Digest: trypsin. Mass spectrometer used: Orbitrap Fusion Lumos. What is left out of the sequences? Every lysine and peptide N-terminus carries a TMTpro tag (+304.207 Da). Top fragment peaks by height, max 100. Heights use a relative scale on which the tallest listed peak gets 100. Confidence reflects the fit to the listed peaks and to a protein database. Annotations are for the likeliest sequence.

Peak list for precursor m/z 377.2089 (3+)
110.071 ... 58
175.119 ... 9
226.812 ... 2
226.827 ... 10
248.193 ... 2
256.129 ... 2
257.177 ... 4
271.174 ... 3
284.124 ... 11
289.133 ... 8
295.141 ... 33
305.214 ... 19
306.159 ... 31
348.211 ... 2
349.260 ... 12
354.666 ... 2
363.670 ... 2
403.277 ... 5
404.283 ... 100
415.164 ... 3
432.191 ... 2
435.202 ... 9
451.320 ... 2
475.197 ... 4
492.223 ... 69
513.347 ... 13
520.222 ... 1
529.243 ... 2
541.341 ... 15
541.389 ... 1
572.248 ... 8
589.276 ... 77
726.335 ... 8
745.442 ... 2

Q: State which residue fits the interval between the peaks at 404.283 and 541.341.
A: Observed difference: 137.058. Matching residue: histidine (H). Residue mass: 137.059.

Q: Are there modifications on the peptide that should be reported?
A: The answer is no.

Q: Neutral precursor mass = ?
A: Neutral mass: 1128.605 Da; formula: (m/z − 1.00728) × 3.

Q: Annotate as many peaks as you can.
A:
m/z 404.283: b1
m/z 589.276: y5
m/z 492.223: y4
m/z 110.071: Imm-H
m/z 295.141: y5(2+)
m/z 306.159: y2
m/z 305.214: cleaved tag
m/z 541.341: b2
m/z 513.347: a2
m/z 284.124: int. PGE
m/z 175.119: y1
m/z 435.202: y3
m/z 289.133: y2-17
m/z 726.335: y6
m/z 572.248: y5-17
m/z 475.197: y4-17
m/z 271.174: b2(2+)
m/z 415.164: int. PGEM
m/z 354.666: y6-18(2+)
m/z 363.670: y6(2+)
m/z 348.211: b4(2+)

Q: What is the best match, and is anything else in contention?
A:
- VHPGEMR | 0.99

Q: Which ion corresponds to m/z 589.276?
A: m/z 589.276 is assigned as y5, that is, the last 5 residues (PGEMR), charge 1+.

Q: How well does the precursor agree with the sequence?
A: +1.3 ppm, based on a calculated m/z of 377.2084.

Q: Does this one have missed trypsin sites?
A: There are none.